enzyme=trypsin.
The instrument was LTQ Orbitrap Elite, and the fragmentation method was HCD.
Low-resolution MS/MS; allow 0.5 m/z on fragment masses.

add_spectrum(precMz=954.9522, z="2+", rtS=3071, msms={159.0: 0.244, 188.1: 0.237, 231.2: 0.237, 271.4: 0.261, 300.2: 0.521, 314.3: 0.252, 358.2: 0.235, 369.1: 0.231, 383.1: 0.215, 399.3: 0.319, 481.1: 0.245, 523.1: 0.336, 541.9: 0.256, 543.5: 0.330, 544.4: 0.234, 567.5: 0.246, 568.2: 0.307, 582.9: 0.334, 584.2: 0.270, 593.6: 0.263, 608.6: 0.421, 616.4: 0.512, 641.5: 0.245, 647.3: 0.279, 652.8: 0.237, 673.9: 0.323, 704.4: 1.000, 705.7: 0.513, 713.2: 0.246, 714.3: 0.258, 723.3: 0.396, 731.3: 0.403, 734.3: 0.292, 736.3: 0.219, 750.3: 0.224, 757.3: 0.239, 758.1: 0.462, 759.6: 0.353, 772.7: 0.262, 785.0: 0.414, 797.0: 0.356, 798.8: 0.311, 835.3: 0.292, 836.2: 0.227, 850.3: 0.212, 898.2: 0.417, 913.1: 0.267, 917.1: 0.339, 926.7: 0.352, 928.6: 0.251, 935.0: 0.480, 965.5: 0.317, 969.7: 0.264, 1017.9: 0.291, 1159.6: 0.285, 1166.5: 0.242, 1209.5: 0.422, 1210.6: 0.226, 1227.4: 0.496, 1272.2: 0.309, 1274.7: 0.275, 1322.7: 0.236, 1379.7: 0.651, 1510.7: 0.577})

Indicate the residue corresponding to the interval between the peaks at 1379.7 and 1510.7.
For a gap of 131.0, the match is methionine (M), with residue mass 131.0.

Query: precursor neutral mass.
1907.890 Da, where the mass equals 2 times (m/z − 1.00728).

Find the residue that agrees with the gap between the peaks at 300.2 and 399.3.
The peaks are 99.1 apart, matching valine (V) with residue mass 99.1.

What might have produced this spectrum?
GELVMGLDENFPPMGFR
Chance of being right: 99%

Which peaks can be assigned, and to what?
a2 159.0 | b3 300.2 | b4 399.3 | y6 704.4 | y16++ 926.7 | y8 965.5 | y10 1209.5 | y10 isotope 1210.6 | a12 1274.7 | y11 1322.7 | y12 1379.7 | y13 1510.7

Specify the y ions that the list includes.
y6, y8, y10, y11, y12, y13 and y16.